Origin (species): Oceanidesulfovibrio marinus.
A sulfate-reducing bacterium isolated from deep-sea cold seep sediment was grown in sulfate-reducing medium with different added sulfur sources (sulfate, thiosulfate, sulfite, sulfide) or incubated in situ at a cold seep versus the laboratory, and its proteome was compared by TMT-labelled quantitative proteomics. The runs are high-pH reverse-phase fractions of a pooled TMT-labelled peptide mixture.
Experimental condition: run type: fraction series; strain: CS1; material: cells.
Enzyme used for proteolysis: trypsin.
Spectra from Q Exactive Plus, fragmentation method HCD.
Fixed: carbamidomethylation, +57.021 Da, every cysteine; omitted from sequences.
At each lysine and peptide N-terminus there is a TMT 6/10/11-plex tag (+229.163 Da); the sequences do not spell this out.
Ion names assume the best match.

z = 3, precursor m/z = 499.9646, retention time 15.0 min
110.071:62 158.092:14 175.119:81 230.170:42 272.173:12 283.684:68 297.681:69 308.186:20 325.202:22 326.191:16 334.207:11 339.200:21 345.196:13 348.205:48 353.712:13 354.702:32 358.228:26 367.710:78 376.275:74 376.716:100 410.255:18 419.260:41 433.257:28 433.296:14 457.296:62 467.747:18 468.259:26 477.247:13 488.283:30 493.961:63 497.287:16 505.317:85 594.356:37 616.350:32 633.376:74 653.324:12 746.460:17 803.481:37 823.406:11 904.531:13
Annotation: 376.28 [y1 +K], 505.32 [y2 +E], 633.38 [y3 +Q], 746.46 [y4 +L], 803.48 [y5 +G], 904.53 [y6 +T], 358.23 [b1 +Q], 457.30 [b2 +V], 594.36 [b3 +H], 297.68 [b3(2+)], 348.21 [b4(2+) +T], 376.72 [b5(2+) +G], 433.26 [b6(2+) +L], 497.29 [b7(2+) +Q], 616.35 [y3-17], 308.19 [y3-18(2+)], 339.20 [b4-18(2+)], 367.71 [b5-18(2+)], 493.96 [p-18(3+)], 110.07 [Imm-H], 230.17 [cleaved tag]
Peptide call: QVHTGLQEK - 99%
Modified residues: only the fixed ones | Mass error: +0.2 ppm | Matched intensity: 68%